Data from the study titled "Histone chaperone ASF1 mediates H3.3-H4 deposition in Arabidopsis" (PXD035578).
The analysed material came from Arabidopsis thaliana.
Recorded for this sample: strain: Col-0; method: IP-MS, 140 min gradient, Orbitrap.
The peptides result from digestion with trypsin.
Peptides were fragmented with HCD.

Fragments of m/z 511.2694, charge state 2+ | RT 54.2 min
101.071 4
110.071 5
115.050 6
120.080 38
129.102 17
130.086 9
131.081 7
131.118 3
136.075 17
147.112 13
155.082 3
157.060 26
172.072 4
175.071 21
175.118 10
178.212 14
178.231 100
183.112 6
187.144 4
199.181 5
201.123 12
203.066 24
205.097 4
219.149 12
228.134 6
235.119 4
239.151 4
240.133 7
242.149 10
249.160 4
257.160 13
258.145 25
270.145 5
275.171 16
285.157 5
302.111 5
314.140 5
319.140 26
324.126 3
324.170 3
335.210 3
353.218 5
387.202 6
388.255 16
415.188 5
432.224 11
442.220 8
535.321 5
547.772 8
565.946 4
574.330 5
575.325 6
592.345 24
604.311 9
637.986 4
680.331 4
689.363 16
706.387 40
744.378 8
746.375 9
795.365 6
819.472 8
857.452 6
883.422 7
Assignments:
147.112,y1
275.171,y2
388.255,y3
535.321,y4
592.345,y5
706.387,y6
819.472,y7
203.066,b2
129.102,y1-18
130.086,y1-17
257.160,y2-18
258.145,y2-17
689.363,y6-17
175.071,a2
285.157,int(ING)
319.140,int(NGF)
432.224,int(INGF)
101.071,immonium Q
120.080,immonium F
Peptide: SDINGFLQK, 0.99
Formula: C45H72N12O15
Calculated mass: 1020.5240 Da
Cleavages seen: 7 of 8
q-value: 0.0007
Order taken from the database: S1-D2